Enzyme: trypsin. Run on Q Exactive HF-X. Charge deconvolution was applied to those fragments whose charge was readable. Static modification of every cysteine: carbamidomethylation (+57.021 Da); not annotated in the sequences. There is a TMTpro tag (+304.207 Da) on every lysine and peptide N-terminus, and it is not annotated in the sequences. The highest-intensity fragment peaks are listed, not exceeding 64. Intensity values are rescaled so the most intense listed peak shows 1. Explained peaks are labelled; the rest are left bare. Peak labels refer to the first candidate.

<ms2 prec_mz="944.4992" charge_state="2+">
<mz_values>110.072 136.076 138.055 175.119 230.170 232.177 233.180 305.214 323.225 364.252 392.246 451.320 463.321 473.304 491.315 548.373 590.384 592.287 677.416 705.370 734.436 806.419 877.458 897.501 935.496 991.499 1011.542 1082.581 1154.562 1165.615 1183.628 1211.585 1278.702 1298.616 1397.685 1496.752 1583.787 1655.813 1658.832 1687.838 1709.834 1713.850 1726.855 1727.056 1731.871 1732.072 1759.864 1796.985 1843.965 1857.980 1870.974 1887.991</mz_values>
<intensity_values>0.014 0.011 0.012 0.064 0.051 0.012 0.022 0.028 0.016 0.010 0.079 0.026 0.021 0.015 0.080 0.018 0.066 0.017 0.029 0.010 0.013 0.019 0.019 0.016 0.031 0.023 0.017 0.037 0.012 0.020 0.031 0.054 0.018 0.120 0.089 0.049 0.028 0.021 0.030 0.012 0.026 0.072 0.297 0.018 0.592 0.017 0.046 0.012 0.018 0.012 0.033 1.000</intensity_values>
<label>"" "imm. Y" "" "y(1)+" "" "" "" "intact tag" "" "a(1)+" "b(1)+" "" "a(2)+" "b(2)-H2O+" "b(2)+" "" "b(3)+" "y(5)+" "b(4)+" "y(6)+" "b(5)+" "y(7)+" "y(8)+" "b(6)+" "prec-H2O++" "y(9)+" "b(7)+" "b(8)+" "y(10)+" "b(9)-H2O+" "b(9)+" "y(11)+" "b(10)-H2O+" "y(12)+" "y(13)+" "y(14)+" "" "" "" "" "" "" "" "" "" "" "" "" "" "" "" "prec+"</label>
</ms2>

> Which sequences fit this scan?
SVVSGYNATLSCAVR
Match confidence: very high, 99%

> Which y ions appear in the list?
y1, y5, y6, y7, y8, y9, y10, y11, y12, y13 and y14.

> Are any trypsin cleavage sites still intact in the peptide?
No, none.

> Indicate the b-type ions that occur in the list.
b1, b2, b3, b4, b5, b6, b7, b8 and b9.

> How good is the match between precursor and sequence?
Computed m/z 944.4995, giving -0.3 ppm error.